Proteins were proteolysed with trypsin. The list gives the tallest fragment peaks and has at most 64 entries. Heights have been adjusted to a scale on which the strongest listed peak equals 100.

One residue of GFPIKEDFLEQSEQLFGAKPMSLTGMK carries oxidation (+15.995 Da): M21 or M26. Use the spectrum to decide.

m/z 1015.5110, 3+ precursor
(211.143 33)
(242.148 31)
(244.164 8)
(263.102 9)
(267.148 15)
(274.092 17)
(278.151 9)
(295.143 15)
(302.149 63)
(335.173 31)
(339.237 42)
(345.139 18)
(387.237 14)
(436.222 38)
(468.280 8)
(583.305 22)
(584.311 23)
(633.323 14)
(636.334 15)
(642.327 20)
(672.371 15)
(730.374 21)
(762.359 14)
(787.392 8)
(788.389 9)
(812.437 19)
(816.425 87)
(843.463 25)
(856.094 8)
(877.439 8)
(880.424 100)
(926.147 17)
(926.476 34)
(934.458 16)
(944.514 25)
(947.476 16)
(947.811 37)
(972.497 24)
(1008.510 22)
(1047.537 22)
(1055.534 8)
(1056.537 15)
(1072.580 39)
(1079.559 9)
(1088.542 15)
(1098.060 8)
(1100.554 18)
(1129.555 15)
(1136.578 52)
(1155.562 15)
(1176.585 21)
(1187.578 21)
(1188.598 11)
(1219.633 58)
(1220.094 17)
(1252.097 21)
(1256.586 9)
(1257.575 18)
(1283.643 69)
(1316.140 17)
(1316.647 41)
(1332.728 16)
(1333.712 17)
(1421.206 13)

The fragment evidence, y3 at 335.173, y4 at 436.222 and y6 at 636.334, agrees with M21 but not with M26. GFPIKEDFLEQSEQLFGAKPM(+15.99)SLTGMK, with M21 as the site.

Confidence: very high
Peak labels: y2 (278.15); y3 (335.17); y4 (436.22); y6 (636.33); y8 (880.42); y9 (1008.51); y10 (1079.56); y11 (1136.58); y12 (1283.64); y12^2 (642.33); y20^2 (1129.56); y25^3 (947.48); b3 (302.15); b6 (672.37); b7 (787.39); b8 (934.46); b9 (1047.54); b10 (1176.59); y8-CH4SO (816.43); y9-CH4SO (944.51); y11-CH4SO (1072.58); y12-H2O^2 (633.32); y13-CH4SO (1332.73); PIK internal (339.24); EQS internal (345.14); PIKE internal (468.28); PIKED internal (583.31); PIKEDF internal (730.37); y25^3 13C (947.81)